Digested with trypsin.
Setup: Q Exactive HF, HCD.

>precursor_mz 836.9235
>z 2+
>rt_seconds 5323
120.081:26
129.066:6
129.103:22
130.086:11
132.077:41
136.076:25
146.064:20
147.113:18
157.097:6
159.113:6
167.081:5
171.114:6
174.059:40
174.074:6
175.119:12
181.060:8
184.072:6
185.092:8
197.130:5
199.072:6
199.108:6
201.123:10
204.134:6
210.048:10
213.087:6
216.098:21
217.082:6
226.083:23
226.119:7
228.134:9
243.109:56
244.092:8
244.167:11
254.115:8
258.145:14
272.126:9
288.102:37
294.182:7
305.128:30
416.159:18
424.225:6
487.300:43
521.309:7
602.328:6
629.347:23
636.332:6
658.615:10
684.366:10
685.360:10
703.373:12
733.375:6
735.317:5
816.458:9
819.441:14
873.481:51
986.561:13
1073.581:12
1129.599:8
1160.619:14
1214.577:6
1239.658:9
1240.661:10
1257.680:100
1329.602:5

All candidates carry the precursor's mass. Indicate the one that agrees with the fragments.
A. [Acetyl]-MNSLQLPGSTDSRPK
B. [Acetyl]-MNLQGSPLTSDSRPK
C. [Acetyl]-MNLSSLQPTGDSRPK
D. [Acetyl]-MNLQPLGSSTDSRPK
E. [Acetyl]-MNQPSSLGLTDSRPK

E, [Acetyl]-MNQPSSLGLTDSRPK.

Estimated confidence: very high
What each peak is:
129.103	y1-H2O
130.086	y1-NH3
146.064	a1
147.113	y1
157.097	int. PS-CO
167.081	int. PS-H2O
171.114	int. LG
174.059	b1
185.092	int. PS
199.072	int. TD-H2O
201.123	int. SL
217.082	int. TD
226.119	int. QP
243.109	int. NQ
244.167	y2
254.115	int. PSS-H2O
258.145	int. SLG
272.126	int. PSS
288.102	b2
416.159	b3
487.300	y4
602.328	y5
629.347	y12²⁺
684.366	y13-H2O²⁺
685.360	y6-H2O
703.373	y6
816.458	y7
873.481	y8
986.561	y9
1073.581	y10
1160.619	y11
1239.658	y12-H2O
1240.661	y12-NH3
1257.680	y12